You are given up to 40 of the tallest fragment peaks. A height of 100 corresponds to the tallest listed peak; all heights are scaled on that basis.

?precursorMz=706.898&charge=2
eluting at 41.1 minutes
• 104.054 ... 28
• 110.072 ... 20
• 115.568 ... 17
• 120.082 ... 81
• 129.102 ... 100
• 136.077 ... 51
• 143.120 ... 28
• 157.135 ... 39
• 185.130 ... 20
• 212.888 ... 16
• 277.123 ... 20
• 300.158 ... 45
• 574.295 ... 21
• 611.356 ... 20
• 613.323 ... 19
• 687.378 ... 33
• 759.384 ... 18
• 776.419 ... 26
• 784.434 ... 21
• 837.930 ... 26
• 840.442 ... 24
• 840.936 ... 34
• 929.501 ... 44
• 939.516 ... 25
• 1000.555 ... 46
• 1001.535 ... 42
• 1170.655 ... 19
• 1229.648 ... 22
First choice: ALDIAEILEQARA (secure, 99%)
PTMs: none
Formula: C61H105N17O21
Calculated monoisotopic mass: 1411.7671 Da
Protein's organism: Acididesulfobacillus acetoxydans
Neutral mass: 1411.781 Da
Annotated peaks: a2 at 157.135 | b2 at 185.130 | b3 at 300.158 | y5 at 574.295 | b6 at 613.323 | y6 at 687.378 | y8 at 929.501 | y9 at 1000.555

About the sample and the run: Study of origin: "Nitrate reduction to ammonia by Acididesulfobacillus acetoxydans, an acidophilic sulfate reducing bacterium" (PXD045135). The sample originates from Acididesulfobacillus acetoxydans. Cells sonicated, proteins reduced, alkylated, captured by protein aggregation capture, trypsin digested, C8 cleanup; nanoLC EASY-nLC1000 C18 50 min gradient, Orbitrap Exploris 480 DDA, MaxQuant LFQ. Experimental condition: strain: DSM 29876; material: cells; medium: anoxic basal medium with glycerol and yeast extract; time: mid-exponential phase; treatment: sulfate as electron acceptor (20 mM sulfate). Proteins were subjected to digestion with trypsin. Data were collected with HCD fragmentation on Orbitrap Exploris 480.